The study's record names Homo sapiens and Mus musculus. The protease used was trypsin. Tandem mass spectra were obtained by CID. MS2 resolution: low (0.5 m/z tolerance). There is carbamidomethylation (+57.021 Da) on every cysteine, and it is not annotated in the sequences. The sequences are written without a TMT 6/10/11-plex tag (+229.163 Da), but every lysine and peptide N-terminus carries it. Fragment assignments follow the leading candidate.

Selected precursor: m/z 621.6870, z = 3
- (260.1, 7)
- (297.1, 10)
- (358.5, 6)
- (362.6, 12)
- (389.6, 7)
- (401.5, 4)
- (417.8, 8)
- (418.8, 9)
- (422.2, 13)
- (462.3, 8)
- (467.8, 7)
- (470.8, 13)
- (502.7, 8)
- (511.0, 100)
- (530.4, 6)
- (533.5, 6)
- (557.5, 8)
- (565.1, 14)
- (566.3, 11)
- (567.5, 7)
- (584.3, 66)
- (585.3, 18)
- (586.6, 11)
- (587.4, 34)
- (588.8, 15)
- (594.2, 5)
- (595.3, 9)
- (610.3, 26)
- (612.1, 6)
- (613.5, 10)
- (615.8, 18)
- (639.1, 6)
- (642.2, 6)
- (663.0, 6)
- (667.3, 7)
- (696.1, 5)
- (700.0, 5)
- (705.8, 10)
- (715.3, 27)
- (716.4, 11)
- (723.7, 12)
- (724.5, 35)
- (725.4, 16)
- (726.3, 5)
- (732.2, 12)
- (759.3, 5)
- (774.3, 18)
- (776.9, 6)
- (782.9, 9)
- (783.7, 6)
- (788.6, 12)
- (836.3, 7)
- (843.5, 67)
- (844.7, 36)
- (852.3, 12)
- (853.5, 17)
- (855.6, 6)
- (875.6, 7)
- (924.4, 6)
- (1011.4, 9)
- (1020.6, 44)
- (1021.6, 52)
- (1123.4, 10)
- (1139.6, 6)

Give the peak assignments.
y4 530.4, y5 +G 587.4, y6 +H 724.5, y6^2 362.6, y7 +Q 852.3, y8^2 +A 462.3, y9 +P 1020.6, y9^2 511.0, b3 +LLQ 584.3, b4 +M 715.3, b5 +Q 843.5, b7 +PA 1011.4, b8 +Q 1139.6, b9^2 +H 639.1, b10^2 +G 667.3, b11^2 +E 732.2, b12^2 +I 788.6, y7-18^2 417.8, precursor-18^3 615.8, b3+i 585.3, b4+i 716.4, y6+i 725.4

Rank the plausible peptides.
LLQMQPAQHGEIIR (99%)

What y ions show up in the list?
y4, y5, y6, y7, y8 and y9.

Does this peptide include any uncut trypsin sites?
Zero missed sites.

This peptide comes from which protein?
AP-3 complex subunit beta-1 (Ap3b1, Q9Z1T1, Mus musculus), residues 469 to 482.

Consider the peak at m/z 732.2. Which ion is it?
The annotation at m/z 732.2 is b11^2, which stands for the first 11 residues (LLQMQPAQHGE), charge 2+.